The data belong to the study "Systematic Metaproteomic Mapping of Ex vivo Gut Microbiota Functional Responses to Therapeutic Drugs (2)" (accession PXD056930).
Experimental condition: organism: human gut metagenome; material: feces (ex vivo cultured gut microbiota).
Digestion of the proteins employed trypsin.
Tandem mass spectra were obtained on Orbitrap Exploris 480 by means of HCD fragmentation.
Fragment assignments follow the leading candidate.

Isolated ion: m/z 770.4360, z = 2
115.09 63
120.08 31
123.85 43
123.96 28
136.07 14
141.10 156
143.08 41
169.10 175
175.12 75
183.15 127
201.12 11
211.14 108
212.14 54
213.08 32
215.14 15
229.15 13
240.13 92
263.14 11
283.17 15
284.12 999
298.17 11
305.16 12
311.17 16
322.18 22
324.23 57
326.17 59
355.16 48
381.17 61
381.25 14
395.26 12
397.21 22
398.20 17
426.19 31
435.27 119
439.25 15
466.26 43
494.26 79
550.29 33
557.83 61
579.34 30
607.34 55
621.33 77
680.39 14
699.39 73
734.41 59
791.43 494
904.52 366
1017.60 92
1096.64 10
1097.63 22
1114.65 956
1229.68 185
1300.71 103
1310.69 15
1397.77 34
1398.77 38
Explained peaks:
a2 115.09
imm. F 120.08
int. AP-CO 141.10
b2 143.08
int. AP 169.10
y1 175.12
int. PI-CO 183.15
int. PI 211.14
a3 212.14
int. DP 213.08
b3 240.13
a4 283.17
int. PAD 284.12
y2-NH3 305.16
b4 311.17
y2 322.18
int. PIL 324.23
int. DPI 326.17
int. APAD 355.16
int. PADP 381.17
int. PILG 381.25
int. ADPI 397.21
b5 426.19
y3 435.27
int. DPIL 439.25
int. PADPI 494.26
y4 550.29
y10 2+ 557.83
int. PADPIL 607.34
y5 621.33
y13 2+ 699.39
y6 734.41
y7 791.43
y8 904.52
y9 1017.60
y10-H2O 1096.64
y10-NH3 1097.63
y10 1114.65
y11 1229.68
y12 1300.71
y13 1397.77
y13 13C 1398.77
Rank 1: AAPADPILGLADLFR [very likely]
Modifications: none
Formula: C71H114N18O20
Precursor mass error: +7.6 ppm
Backbone bonds with an ion: 13 of 14
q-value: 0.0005
Neutral mass: 1538.857 Da
Residues the ladder does not order: none